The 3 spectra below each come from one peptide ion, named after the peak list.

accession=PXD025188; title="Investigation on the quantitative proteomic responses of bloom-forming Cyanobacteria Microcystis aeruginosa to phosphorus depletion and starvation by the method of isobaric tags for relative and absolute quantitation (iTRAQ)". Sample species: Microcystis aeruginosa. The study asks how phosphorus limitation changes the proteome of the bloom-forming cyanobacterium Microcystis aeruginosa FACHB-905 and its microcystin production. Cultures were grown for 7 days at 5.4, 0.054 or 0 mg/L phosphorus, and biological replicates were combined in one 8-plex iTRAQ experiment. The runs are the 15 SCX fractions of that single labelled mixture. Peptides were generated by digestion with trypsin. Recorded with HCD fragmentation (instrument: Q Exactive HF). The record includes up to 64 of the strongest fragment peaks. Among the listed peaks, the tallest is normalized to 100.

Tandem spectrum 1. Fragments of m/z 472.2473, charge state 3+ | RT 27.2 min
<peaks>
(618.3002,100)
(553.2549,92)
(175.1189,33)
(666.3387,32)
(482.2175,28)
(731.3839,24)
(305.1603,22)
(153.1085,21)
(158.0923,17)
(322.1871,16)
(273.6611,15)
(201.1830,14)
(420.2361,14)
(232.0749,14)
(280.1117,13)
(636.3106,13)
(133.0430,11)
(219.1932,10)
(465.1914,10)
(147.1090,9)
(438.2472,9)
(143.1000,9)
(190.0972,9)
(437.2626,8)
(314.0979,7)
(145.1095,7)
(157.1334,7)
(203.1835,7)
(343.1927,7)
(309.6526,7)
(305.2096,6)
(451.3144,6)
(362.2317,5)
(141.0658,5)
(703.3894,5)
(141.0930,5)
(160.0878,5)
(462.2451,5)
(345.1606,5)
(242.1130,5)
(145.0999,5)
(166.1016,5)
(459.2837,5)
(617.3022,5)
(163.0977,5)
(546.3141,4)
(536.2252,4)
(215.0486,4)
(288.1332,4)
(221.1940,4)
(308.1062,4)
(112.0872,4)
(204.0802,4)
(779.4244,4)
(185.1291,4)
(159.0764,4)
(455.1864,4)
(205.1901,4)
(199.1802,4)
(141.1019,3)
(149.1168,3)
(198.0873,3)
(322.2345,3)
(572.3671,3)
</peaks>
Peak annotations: b3-H2O at 618.30, y4 at 553.25, y1 at 175.12, y5 at 666.34, y3 at 482.22, b4-H2O at 731.38, y2-NH3 at 305.16, y1-NH3 at 158.09, y2 at 322.19, b1 at 420.24, internal AC(+57.02) at 232.07, internal C(+57.02)F-CO at 280.11, b3 at 636.31, Imm-C(cam) at 133.04, y3-NH3 at 465.19, internal LA-CO at 157.13, cleaved tag at 305.21, internal LAC(+57.02) at 345.16, y4-NH3 at 536.23, internal C(+57.02)F at 308.11, Imm-R-NH3 at 112.09, internal AC(+57.02)-CO at 204.08, y6 at 779.42, internal LA at 185.13
Peptide: (+304.21)-DTDLLAC(+57.02)FR, probability 0.99
Calculated monoisotopic mass: 1413.7229 Da; Error: -2.0 ppm; From protein: Ribulose bisphosphate carboxylase large chain (cbbL, B0JVL8); Protein's organism: Microcystis aeruginosa; Stretches of unproven order: T2-D3

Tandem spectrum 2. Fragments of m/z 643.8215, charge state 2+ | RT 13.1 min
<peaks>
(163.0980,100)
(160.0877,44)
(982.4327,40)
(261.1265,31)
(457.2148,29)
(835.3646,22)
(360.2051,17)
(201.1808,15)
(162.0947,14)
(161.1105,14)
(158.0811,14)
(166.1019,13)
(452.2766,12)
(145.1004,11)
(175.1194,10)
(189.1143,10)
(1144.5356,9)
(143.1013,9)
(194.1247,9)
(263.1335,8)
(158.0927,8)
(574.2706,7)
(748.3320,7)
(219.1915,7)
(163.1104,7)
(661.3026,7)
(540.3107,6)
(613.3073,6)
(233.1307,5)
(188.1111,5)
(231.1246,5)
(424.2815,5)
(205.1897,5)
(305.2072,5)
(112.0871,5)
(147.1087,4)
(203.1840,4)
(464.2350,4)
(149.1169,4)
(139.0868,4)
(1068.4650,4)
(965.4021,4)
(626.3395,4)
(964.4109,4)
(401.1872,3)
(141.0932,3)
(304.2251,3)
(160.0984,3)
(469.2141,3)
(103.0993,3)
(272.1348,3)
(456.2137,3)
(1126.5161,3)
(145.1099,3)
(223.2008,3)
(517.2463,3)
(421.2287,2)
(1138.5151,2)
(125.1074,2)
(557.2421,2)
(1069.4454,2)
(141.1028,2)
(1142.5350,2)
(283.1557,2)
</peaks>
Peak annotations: y11 at 835.36, b1 at 452.28, y1 at 175.12, y1-NH3 at 158.09, y8 at 574.27, y10 at 748.33, y9 at 661.30, a1 at 424.28, Imm-R-NH3 at 112.09, b3 at 626.34, y3-NH3 at 272.13, y7 at 517.25, y8-NH3 at 557.24
Peptide: (+304.21)-FSSSGGGGGGGR, probability 0.90
Calculated monoisotopic mass: 1285.6318 Da; Error: -2.6 ppm; From protein: Keratin, type I cytoskeletal 9 (KRT9, P35527); Protein's organism: Homo sapiens; Stretches of unproven order: none

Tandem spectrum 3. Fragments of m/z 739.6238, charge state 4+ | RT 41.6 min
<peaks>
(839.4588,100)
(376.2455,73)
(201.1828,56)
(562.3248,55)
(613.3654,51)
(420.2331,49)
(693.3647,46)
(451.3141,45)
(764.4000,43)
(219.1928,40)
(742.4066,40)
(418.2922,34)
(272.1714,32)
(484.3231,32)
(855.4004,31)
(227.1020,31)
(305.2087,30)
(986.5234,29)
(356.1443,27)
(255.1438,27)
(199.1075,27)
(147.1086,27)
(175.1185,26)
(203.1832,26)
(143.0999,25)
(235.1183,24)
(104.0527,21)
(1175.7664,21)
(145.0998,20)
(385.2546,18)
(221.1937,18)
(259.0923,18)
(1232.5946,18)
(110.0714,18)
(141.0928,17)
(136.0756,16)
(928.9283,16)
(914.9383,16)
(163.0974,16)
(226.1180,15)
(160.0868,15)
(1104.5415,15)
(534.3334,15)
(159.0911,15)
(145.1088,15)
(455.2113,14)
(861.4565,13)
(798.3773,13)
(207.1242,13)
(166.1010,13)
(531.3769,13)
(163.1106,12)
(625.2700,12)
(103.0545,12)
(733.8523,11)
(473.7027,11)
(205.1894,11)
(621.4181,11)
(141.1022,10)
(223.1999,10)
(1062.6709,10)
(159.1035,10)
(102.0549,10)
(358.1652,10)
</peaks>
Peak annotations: y7 at 839.46, b1 at 376.25, b2 at 562.32, y5 at 613.37, y7++ at 420.23, b3 at 693.36, b4 at 764.40, y6 at 742.41, y2 at 272.17, y4 at 484.32, b12++ at 855.40, internal PE at 227.10, cleaved tag at 305.21, y8 at 986.52, internal PEE at 356.14, y2-NH3 at 255.14, internal PE-CO at 199.11, y1 at 175.12, internal PH at 235.12, Imm-M at 104.05, y3 at 385.25, internal EE at 259.09, b8 at 1232.59, Imm-H at 110.07, b13++ at 928.93, internal PQ at 226.12, b7 at 1104.54, a2 at 534.33, Imm-W at 159.09, internal PEEV at 455.21, b5 at 861.46, b11++ at 798.38, internal PH-CO at 207.12, internal PHENF at 625.27, b10++ at 733.85, Imm-E at 102.05
Peptide: (+304.21)-AWMAPQDQPHENFIFPEEVLPR, probability 0.99
Calculated monoisotopic mass: 2954.4692 Da; Error: -1.1 ppm; From protein: Photosystem II D2 protein (psbD1, B0JR69); Protein's organism: Microcystis aeruginosa; Stretches of unproven order: Q6-D7, P9-H10